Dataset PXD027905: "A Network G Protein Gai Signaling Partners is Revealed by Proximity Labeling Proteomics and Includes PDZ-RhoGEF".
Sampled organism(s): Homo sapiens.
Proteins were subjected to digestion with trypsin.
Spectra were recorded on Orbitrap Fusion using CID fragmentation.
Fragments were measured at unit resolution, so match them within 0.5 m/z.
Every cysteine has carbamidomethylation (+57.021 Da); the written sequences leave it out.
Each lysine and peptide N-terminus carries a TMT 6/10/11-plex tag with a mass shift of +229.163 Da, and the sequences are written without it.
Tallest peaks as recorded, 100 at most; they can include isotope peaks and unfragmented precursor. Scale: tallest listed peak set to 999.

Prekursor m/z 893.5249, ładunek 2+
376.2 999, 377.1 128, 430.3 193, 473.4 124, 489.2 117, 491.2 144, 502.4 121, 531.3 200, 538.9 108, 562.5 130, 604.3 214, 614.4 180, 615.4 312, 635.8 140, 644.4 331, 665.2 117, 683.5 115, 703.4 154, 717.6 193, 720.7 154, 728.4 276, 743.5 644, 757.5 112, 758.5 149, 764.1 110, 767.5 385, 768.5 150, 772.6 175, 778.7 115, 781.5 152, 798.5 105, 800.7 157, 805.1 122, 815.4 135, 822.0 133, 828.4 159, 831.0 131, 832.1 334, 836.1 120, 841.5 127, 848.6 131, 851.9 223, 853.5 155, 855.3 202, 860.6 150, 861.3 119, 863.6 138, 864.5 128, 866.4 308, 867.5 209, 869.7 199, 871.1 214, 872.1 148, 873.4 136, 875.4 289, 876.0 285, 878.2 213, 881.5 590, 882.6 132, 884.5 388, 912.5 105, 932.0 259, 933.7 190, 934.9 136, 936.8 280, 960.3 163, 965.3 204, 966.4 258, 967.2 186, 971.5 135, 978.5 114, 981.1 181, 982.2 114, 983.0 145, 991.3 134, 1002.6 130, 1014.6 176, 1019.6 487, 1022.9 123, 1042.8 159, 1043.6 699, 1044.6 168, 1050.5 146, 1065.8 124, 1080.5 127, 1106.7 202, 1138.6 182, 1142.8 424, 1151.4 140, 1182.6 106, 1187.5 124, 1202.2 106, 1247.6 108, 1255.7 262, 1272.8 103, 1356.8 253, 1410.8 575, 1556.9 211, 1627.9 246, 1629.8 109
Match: SLTLVFEYLDK
Probability: 99%
Mods: only the fixed ones
Chemical formula: C79[13C]8H138N14[15N]2O23
Measured neutral mass: 1785.035 Da
Residues whose order the peaks leave open: S1-L2, F6-E7, L9-D10
Peak identities: 376.2: y1, 604.3: y3, 767.5: y4, 1043.6: y6, 1142.8: y7, 1255.7: y8, 1356.8: y9, 430.3: b2, 531.3: b3, 644.4: b4, 743.5: b5, 1019.6: b7, 1182.6: b8, 1410.8: b10, 884.5: precursor-H2O++, 377.1: y1 13C, 768.5: y4 13C, 1044.6: y6 13C